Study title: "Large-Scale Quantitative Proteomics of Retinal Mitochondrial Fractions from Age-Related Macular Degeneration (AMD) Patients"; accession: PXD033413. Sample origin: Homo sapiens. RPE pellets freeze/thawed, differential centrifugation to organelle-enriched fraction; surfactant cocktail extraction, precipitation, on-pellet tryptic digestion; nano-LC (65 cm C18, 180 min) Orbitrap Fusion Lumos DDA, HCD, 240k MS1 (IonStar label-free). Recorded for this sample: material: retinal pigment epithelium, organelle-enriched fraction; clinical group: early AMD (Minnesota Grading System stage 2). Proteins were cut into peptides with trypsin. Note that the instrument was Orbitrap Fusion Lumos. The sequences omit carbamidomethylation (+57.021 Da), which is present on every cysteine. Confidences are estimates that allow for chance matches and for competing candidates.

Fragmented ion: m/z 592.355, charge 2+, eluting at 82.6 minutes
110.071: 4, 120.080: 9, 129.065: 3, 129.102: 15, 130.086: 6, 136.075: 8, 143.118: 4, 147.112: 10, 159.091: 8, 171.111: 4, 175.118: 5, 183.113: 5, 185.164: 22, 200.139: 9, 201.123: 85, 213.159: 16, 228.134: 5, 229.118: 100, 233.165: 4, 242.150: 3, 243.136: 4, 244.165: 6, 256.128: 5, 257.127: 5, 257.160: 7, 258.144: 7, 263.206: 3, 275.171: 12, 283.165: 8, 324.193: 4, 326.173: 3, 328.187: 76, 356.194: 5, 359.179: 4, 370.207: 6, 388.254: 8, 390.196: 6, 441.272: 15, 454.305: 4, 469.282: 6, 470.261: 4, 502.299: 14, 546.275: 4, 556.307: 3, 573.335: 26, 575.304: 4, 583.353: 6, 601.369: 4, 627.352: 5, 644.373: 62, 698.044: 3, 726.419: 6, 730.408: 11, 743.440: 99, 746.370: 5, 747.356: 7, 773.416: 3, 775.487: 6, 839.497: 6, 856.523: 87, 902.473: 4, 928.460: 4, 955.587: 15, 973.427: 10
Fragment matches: y1-H2O = 129.10, y1-NH3 = 130.09, int(VA-CO) = 143.12, y1 = 147.11, int(VA) = 171.11, int(LV-CO) = 185.16, int(NL-CO) = 200.14, a2 = 201.12, int(LV) = 213.16, int(NL) = 228.13, b2 = 229.12, int(LQ) = 242.15, y2-H2O = 257.16, y2-NH3 = 258.14, y2 = 275.17, b3 = 328.19, int(NLQ) = 356.19, int(AANL) = 370.21, y3 = 388.25, b4 = 441.27, y4 = 502.30, y5-NH3 = 556.31, y5 = 573.34, precursor-H2O++ = 583.35, y6 = 644.37, y7-NH3 = 726.42, y7 = 743.44, y8-NH3 = 839.50, y8 = 856.52, y9 = 955.59
Best hit: DLVIVAANLQK
Probability: 99%
PTMs: none; Molecular formula: C53H94N14O16; Share of listed intensity explained: 81%; Cleavages seen: 9 of 10; Organism: Homo sapiens; Stretches of unproven order: D1-L2